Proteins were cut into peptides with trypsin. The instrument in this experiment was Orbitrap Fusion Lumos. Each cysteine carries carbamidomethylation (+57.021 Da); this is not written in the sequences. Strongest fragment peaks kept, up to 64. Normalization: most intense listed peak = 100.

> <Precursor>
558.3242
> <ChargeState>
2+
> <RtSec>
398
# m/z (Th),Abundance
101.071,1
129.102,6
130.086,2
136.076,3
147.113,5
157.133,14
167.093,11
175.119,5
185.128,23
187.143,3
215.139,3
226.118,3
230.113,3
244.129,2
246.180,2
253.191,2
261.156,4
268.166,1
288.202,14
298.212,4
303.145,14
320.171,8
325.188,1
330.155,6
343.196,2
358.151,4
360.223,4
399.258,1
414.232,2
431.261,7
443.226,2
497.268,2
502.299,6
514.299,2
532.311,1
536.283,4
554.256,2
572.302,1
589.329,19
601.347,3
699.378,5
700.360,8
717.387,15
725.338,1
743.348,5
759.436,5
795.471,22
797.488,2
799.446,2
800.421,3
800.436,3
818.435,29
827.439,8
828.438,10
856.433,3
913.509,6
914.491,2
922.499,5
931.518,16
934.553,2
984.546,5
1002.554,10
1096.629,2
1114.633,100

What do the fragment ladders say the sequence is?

The precursor ion at m/z 558.3242 carries charge 2+, so its neutral mass is 1114.634 Da.

Reading the y ions from the C-terminus, with water plus a proton (19.018) as the start:
y1 147.113: +128.095 = K
y2 246.180: +99.067 = V
y3 360.223: +114.043 = N
y4 431.261: +71.038 = A
y5 502.299: +71.038 = A
y6 589.329: +87.030 = S
y7 717.387: +128.058 = Q
y8 818.435: +101.048 = T
y9 931.518: +113.083 = L/I
y10 1002.554: +71.036 = A
From the final y ion to the full peptide (MH+): 113.09 = L/I

b ions: N-terminus first, starting mass one proton (1.007):
b2 185.128: +184.121 = a gap that may be A + L/I (this step gives no order)
b3 298.212: +113.084 = L/I
b4 399.258: +101.046 = T

Record: peptide IALTQSAANVK, matched; mass 1114.635 Da, calculated. These steps cannot tell L from I.

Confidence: almost certain, 99%
Fragment annotation:
147.113	y1+
246.180	y2+
360.223	y3+
431.261	y4+
502.299	y5+
589.329	y6+
717.387	y7+
818.435	y8+
931.518	y9+
1002.554	y10+
185.128	b2+
298.212	b3+
399.258	b4+
129.102	y1-H2O+
130.086	y1-NH3+
343.196	y3-NH3+
414.232	y4-NH3+
572.302	y6-NH3+
699.378	y7-H2O+
700.360	y7-NH3+
800.421	y8-H2O+
913.509	y9-H2O+
914.491	y9-NH3+
984.546	y10-H2O+
157.133	a2+
187.143	internal-LT-CO
215.139	internal-LT
230.113	internal-TQ
101.071	imm. Q